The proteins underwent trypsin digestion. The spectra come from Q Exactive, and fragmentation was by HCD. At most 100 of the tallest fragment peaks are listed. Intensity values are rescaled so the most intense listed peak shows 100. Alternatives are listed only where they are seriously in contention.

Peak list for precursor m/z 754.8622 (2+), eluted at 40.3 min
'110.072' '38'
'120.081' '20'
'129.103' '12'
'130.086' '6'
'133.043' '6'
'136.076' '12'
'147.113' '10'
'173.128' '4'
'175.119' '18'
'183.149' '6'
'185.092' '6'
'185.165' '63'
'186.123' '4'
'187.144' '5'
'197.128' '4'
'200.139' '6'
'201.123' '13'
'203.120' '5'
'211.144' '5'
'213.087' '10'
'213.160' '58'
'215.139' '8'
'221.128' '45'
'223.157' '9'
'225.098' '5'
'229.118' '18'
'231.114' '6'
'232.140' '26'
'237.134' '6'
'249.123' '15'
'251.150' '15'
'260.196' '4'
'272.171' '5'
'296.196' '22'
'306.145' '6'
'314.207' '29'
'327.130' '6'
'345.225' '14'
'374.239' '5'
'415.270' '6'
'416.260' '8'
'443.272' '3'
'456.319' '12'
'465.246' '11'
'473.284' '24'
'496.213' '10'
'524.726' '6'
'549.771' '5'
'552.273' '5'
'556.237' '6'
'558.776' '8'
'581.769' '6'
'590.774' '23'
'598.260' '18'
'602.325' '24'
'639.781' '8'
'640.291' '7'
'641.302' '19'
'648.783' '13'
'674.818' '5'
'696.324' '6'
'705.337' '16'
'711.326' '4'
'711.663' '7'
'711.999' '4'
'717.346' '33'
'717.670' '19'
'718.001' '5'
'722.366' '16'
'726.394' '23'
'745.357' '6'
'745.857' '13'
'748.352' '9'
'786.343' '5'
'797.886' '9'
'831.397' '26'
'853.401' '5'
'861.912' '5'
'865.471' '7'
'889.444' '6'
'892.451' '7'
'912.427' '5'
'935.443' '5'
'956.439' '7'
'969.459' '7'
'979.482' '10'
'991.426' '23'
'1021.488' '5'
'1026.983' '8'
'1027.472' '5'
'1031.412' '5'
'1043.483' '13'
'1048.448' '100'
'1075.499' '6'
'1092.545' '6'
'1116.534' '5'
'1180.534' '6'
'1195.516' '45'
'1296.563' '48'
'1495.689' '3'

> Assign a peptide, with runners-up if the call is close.
VLTFGC(cam)NDEGALGR - 0.99

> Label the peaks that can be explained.
175.119 y1
232.140 y2
345.225 y3
416.260 y4
473.284 y5
602.325 y6
717.346 y7
831.397 y8
991.426 y9
496.213 y9++
1048.448 y10
524.726 y10++
1195.516 y11
598.260 y11++
1296.563 y12
648.783 y12++
213.160 b2
314.207 b3
1031.412 y10-NH3
639.781 y12-H2O++
696.324 y13-H2O++
296.196 b3-H2O
185.165 a2
745.857 precursor-H2O++
187.144 internal LT-CO
197.128 internal LT-H2O
215.139 internal LT
221.128 internal TF-CO
231.114 internal TF-H2O
249.123 internal TF
306.145 internal TFG
120.081 immonium F
133.043 immonium C(cam)

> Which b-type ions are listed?
b2 and b3.